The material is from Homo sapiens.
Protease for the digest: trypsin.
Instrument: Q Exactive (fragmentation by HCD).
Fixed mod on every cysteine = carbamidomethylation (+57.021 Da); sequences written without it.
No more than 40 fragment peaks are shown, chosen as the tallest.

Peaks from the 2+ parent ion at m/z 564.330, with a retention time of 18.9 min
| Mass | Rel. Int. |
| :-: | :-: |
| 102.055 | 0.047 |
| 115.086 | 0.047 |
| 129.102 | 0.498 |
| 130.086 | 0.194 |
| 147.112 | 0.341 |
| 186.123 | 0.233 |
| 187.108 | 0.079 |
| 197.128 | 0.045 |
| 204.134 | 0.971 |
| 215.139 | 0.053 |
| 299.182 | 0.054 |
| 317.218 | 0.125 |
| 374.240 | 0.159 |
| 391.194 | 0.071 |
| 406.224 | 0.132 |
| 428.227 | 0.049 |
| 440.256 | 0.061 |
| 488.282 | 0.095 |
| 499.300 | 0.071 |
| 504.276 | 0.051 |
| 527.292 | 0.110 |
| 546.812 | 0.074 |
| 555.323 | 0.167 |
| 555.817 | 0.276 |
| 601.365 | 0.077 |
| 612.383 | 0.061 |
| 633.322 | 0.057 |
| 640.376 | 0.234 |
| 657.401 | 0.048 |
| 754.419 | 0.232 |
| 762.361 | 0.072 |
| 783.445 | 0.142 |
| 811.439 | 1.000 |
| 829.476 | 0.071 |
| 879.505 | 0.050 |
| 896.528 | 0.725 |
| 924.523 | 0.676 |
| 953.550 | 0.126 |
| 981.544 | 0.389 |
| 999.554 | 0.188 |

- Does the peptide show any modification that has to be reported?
  No modifications to list.

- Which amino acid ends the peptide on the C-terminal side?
  That is lysine (K).

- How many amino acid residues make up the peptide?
  Length: 11 residues.

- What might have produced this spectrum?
  AAREVLNGLGK
Assignment confidence: 99%
Runners-up: nothing close

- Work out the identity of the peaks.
  102.055  immonium E
115.086  a2
129.102  y1-H2O
130.086  y1-NH3
147.112  y1
186.123  y2-H2O
187.108  y2-NH3
204.134  y2
299.182  b3
317.218  y3
374.240  y4
406.224  b8 2+
428.227  b4
488.282  y5
499.300  a5
527.292  b5
555.323  precursor-H2O 2+
555.817  precursor-NH3 2+
601.365  y6
612.383  a6
640.376  b6
754.419  b7
783.445  a8
811.439  b8
829.476  y8
896.528  a9
924.523  b9
953.550  a10
981.544  b10